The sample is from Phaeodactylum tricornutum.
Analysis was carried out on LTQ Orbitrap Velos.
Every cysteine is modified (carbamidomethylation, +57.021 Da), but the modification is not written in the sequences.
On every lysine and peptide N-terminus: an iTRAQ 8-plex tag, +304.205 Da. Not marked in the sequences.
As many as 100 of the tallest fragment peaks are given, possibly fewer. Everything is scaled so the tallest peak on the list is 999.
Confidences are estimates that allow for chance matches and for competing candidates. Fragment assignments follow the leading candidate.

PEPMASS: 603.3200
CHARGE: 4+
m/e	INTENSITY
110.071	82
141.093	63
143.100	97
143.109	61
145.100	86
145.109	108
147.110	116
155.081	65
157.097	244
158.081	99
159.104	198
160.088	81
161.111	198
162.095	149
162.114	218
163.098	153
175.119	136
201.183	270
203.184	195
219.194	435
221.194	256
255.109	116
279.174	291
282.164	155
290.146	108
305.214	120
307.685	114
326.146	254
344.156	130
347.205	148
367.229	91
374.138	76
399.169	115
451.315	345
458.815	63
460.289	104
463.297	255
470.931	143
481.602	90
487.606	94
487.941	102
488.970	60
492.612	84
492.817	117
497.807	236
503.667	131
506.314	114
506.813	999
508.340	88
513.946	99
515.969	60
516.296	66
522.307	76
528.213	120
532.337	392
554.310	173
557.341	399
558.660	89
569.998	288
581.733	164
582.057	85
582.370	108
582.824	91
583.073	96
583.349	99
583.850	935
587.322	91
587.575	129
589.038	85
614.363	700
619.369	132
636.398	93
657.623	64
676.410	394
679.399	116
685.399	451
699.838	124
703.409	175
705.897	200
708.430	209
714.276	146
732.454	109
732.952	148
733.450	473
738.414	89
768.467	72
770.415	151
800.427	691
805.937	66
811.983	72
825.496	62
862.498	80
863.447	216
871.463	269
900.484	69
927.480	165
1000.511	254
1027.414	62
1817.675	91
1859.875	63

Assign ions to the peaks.
ion	m/z
y1	175.119
y5(2+)	279.174
whole tag	305.214
y6(2+)	307.685
y3	347.205
PM[Oxidation]E internal	374.138
PGPM[Oxidation] internal	399.169
y4	460.289
b3(2+)	463.297
b4-H2O(2+)	497.807
b4(2+)	506.813
PGPM[Oxidation]E internal	528.213
y5	557.341
b6(2+)	583.850
parent-CH4SO(4+)	587.322
parent-CH4SO(4+)+i	587.575
y6	614.363
y7	685.399
y14(2+)	699.838
b8(2+)	705.897
b9(2+)	770.415
y8	800.427
b10(2+)	805.937
b11(2+)	863.447
y9	871.463
b13(2+)	927.480
y10	1000.511

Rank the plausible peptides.
#1 STKSPGPM[Oxidation]EADAGPLATR - 85%
#2 STKSPGP[Oxidation]MEADAGPLATR - 15%

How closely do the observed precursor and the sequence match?
The theoretical value, m/z 603.3269, yields a relative error of -11.4 ppm.

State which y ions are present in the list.
y1, y3, y4, y5, y6, y7, y8, y9, y10 and y14.

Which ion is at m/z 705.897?
m/z 705.897 corresponds to b8(2+), i.e. the first 8 residues (STKSPGPM), charge 2+.